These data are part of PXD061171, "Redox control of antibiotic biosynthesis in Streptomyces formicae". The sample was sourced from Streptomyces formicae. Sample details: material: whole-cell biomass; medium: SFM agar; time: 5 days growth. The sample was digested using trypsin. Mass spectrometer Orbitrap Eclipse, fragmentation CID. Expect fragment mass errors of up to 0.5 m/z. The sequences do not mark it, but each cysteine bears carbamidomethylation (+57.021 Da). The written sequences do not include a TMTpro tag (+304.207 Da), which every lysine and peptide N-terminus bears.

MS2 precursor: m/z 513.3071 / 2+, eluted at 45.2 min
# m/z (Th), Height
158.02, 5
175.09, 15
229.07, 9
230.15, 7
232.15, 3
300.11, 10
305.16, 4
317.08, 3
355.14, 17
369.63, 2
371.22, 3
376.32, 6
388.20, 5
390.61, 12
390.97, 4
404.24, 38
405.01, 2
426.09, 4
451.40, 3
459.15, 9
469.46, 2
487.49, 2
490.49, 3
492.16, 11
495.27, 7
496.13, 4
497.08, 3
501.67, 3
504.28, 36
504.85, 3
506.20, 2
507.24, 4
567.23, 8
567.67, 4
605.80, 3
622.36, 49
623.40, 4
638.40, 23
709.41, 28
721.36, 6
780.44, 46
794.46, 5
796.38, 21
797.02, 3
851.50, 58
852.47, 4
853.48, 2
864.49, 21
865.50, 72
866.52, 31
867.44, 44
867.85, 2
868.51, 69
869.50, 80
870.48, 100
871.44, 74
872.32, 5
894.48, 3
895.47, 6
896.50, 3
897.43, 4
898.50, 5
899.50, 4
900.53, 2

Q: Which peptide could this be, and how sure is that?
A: VYAAAAR (confidence 99%)

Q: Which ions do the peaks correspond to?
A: b6 (851.50), y6 (622.36), b5 (780.44), b1 (404.24), precursor-H2O^2 (504.28), b4 (709.41), b3 (638.40), y1 (175.09), y3-NH3 (300.11), y5 (459.15), y2-NH3 (229.07), b2 (567.23), a1 (376.32), y4 (388.20), b6 M+1 (852.47), y6 M+1 (623.40), y4-NH3 (371.22), y3 (317.08)